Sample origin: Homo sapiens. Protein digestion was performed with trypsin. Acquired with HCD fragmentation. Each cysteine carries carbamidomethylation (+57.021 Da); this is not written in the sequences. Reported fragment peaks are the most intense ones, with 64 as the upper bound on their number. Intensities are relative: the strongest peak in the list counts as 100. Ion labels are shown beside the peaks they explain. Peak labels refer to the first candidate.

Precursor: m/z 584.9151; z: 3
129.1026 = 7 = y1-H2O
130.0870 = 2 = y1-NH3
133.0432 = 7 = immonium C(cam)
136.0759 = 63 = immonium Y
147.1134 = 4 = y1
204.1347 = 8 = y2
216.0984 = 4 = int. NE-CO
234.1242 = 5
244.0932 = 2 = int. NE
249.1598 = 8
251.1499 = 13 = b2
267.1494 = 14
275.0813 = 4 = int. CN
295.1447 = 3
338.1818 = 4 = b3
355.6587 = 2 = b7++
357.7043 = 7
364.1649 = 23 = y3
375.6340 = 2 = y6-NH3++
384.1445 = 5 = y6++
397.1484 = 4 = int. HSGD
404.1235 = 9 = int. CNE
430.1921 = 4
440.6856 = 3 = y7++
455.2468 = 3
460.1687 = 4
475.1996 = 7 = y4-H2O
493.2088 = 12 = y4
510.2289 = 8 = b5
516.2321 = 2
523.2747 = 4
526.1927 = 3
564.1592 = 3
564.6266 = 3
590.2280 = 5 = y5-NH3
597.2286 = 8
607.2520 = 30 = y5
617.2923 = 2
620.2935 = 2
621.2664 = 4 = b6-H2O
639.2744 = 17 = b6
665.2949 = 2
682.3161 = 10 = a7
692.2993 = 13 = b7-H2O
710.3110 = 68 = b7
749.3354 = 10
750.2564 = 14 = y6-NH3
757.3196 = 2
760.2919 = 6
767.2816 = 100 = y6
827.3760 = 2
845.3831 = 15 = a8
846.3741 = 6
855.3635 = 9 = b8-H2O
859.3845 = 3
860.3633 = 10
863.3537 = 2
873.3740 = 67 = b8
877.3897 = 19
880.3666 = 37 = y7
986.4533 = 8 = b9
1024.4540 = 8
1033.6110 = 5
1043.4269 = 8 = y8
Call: IHSGDEAYICNECGK
Assignment confidence: secure
Competing matches: n/a
Elemental formula: C71H109N21O27S2
Precursor error: -0.5 ppm
Backbone bonds with an ion: 12 of 14
Organism: Homo sapiens
Measured neutral mass: 1751.723 Da
Order not shown by the fragments: I1-H2, G4-D5